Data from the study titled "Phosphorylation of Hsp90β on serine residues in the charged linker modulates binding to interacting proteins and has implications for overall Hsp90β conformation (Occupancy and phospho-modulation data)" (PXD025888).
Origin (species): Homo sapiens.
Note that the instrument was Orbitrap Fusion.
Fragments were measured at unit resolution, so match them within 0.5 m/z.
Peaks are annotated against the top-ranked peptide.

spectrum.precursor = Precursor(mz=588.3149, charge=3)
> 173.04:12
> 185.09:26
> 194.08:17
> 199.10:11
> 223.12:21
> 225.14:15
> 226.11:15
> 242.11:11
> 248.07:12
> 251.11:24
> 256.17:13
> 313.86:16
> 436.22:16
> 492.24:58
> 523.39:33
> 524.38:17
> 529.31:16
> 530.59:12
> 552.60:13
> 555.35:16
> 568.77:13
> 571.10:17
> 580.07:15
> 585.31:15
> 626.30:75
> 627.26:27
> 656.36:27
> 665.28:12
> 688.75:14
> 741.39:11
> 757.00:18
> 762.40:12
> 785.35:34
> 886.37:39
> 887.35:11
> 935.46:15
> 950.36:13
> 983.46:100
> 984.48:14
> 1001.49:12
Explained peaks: none
Sequence: unidentified
Observed mass: 1761.923 Da